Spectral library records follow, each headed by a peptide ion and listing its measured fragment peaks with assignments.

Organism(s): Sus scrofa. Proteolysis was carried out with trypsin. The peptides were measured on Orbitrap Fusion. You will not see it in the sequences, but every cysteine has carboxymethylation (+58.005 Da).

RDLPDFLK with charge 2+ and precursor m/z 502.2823
120.081 (26) (immonium F)
129.103 (20) (y1-H2O)
130.087 (24) (y1-NH3)
147.113 (37) (y1)
157.109 (1)
175.120 (2)
213.088 (3) (PD internal)
233.166 (4) (FL-CO internal)
242.188 (2) (y2-H2O)
255.110 (2) (b2-NH3)
260.199 (12) (y2)
261.162 (1) (FL internal)
272.137 (7) (b2)
360.158 (2) (PDF internal)
368.195 (1) (b3-NH3)
385.222 (7) (b3)
407.268 (14) (y3)
473.250 (1)
493.282 (1) (precursor-H2O++)
493.777 (4) (precursor-NH3++)
499.304 (2)
525.318 (5)
580.278 (7) (b5-NH3)
597.303 (100) (b5)
619.349 (3) (y5)
708.349 (1)
716.377 (5) (a6)
727.347 (4) (b6-NH3)
732.433 (2) (y6)
743.392 (1)
744.372 (60) (b6)
763.412 (2)
812.438 (2)
829.461 (26) (a7)
840.432 (1) (b7-NH3)
857.456 (19) (b7)
874.482 (2)
875.474 (3)
Match confidence: firm, 99%

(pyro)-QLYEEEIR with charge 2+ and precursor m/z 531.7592
102.056 (2) (immonium E)
110.072 (1)
119.050 (2)
120.081 (2)
129.067 (1)
129.103 (3)
130.087 (1)
136.076 (100) (immonium Y)
141.067 (1)
147.045 (3)
147.114 (1)
158.093 (2) (y1-NH3)
175.120 (20) (y1)
183.150 (7)
187.145 (10)
197.130 (14) (a2)
202.088 (1)
211.145 (3)
215.140 (2)
216.136 (2)
225.125 (3) (b2)
241.084 (4) (EE-H2O internal)
259.094 (5) (EE internal)
265.120 (13) (YE-CO internal)
271.178 (3) (y2-NH3)
276.089 (3)
288.205 (28) (y2)
293.115 (20) (YE internal)
360.195 (3) (a3)
370.127 (2) (EEE-H2O internal)
382.212 (1)
388.137 (2) (EEE internal)
388.190 (6) (b3)
399.238 (3) (y3-H2O)
402.188 (1)
410.699 (4) (y6-H2O++)
417.249 (21) (y3)
419.705 (3) (y6++)
422.159 (4) (YEE internal)
517.235 (2) (b4)
528.282 (7) (y4-H2O)
529.277 (3)
546.293 (64) (y4)
585.852 (11)
639.315 (3)
657.326 (25) (y5-H2O)
675.336 (63) (y5)
745.430 (8)
802.378 (4)
820.388 (1) (y6-H2O)
838.398 (14) (y6)
960.556 (4)
Match confidence: firm, 99%

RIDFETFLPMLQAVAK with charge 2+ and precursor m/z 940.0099
159.092 (19)
173.471 (32)
175.118 (9)
207.020 (13)
218.151 (18) (y2)
242.150 (11) (LQ internal)
317.220 (21) (y3)
379.711 (11)
385.220 (14) (b3)
470.244 (23) (PMLQ internal)
481.077 (13)
481.153 (14)
511.766 (16) (b8++)
541.278 (14) (PMLQA internal)
560.297 (19) (b9++)
598.322 (16)
614.319 (14)
616.959 (15)
661.353 (18)
682.376 (13)
758.428 (16)
781.911 (37) (b13++)
839.903 (14)
857.493 (35) (y8)
909.446 (18) (b7)
1022.538 (100) (b8)
1250.625 (47) (b10)
1363.706 (33) (b11)
1494.777 (15)
1562.816 (19) (b13)
1661.877 (20) (b14)
1732.865 (16)
Match confidence: firm, 99%

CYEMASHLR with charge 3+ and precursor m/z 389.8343
110.071 (38) (immonium H)
120.081 (32)
129.102 (73)
130.086 (21)
134.027 (28) (a1)
136.076 (100) (immonium Y)
141.066 (8) (AS-H2O internal)
143.118 (8)
147.113 (24)
155.082 (7)
157.134 (14)
158.093 (8) (y1-NH3)
159.077 (25) (AS internal)
167.082 (24)
173.092 (14)
173.494 (8)
175.090 (6)
175.119 (58) (y1)
185.092 (16)
187.108 (17)
187.144 (10)
188.071 (9)
195.077 (7)
197.129 (9)
201.088 (7)
201.123 (12)
209.104 (16)
213.087 (7)
213.135 (23) (y3++)
225.099 (8) (SH internal)
229.119 (11)
233.096 (13)
245.078 (7)
252.069 (8)
256.651 (15) (y4++)
265.119 (16) (YE-CO internal)
279.081 (26)
288.204 (37) (y2)
292.170 (15) (y5++)
293.114 (8) (YE internal)
296.135 (7) (ASH internal)
297.091 (50) (a2)
322.188 (8)
349.184 (10)
358.163 (7)
371.238 (7)
399.716 (13)
408.237 (6) (y3-NH3)
413.208 (19) (y7-H2O++)
425.264 (24) (y3)
435.236 (6)
437.253 (16)
477.247 (8)
512.297 (51) (y4)
533.302 (6)
552.281 (9)
566.305 (9) (y5-NH3)
575.354 (14)
583.335 (69) (y5)
590.329 (16)
623.319 (29)
661.367 (35)
688.440 (6)
714.375 (20) (y6)
Match confidence: firm, 99%

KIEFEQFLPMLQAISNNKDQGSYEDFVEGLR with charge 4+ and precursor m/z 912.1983
173.471 (16)
175.120 (16) (y1)
201.106 (15) (PM-CO internal)
229.102 (21) (PM internal)
342.186 (14) (LPM internal)
345.227 (30) (y3)
359.213 (9)
470.245 (27) (PMLQ internal)
474.270 (37) (y4)
541.279 (12) (PMLQA internal)
566.805 (10) (b9++)
567.314 (11)
573.340 (35) (y5)
720.408 (37) (y6)
775.410 (21) (b6)
788.420 (21) (b13++)
794.379 (9)
835.432 (54) (y7)
871.093 (8) (y23+++)
871.439 (9)
871.754 (12)
887.446 (8)
887.957 (11)
922.470 (52) (b7)
927.423 (12) (y16-NH3++)
935.935 (11) (y16++)
964.476 (52) (y8)
970.459 (10) (y17-H2O++)
971.457 (15)
979.462 (35) (y17++)
979.960 (50) (y17++ 13C)
1007.566 (12) (a8)
1018.544 (11) (b8-NH3)
1026.994 (10) (y18-H2O++)
1027.500 (15) (y18-H2O++ 13C)
1027.977 (13)
1035.557 (100) (b8)
1035.999 (31) (y18++)
1036.536 (95)
1036.995 (39)
1062.999 (11) (y19-NH3++)
1063.501 (18) (y19-NH3++ 13C)
1071.514 (40) (y19++)
1072.014 (59) (y19++ 13C)
1118.540 (12)
1127.031 (21) (y20-NH3++)
1127.540 (60) (y9)
1129.558 (8)
1135.549 (24) (y20++)
1192.588 (13)
1214.579 (13) (y10)
1238.502 (14)
1258.102 (9)
1263.640 (30) (b10)
1264.652 (32) (b10 13C)
1271.595 (30) (y11)
1273.582 (10)
1297.645 (9)
1299.142 (10)
1306.119 (13) (y23++)
1306.638 (34)
1376.725 (17) (b11)
1399.650 (12) (y12)
1514.688 (14) (y13)
Match confidence: firm, 99%

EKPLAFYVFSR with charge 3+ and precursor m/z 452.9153
119.049 (4)
120.081 (62) (immonium F)
129.103 (11)
136.076 (77) (immonium Y)
143.118 (12)
158.093 (6) (y1-NH3)
173.129 (5)
175.120 (24) (y1)
183.150 (13) (PL-CO internal)
187.145 (4)
191.119 (4)
207.113 (4) (FS-CO internal)
211.145 (13) (PL internal)
219.150 (5) (VF-CO internal)
235.109 (4) (FS internal)
235.145 (13) (YV-CO internal)
240.135 (10) (b2-H2O)
245.126 (13) (y2-NH3)
247.145 (4) (VF internal)
258.146 (14) (b2)
262.152 (18) (y2)
263.141 (5) (YV internal)
282.183 (25) (PLA internal)
283.145 (9) (FY-CO internal)
311.141 (3) (FY internal)
311.174 (6)
329.184 (13)
374.185 (5)
387.205 (6)
391.212 (6) (y3-H2O)
392.196 (13) (y3-NH3)
401.257 (9)
403.203 (3)
405.216 (14)
409.222 (100) (y3)
421.210 (6)
429.252 (11) (PLAF internal)
450.272 (4) (b4-H2O)
458.244 (4)
476.254 (5)
490.279 (4) (y4-H2O)
491.270 (3)
508.291 (85) (y4)
521.311 (12) (b5-H2O)
522.307 (4)
539.322 (8) (b5)
552.315 (3)
564.321 (3)
570.334 (3)
585.341 (3)
592.318 (4) (PLAFY internal)
598.334 (5)
599.337 (7)
640.383 (3)
657.367 (3)
668.381 (15) (b6-H2O)
671.355 (51) (y5)
686.391 (10) (b6)
698.407 (5)
699.412 (5)
818.424 (8) (y6)
831.445 (5) (b7-H2O)
849.452 (3) (b7)
889.458 (4) (y7)
Match confidence: firm, 99%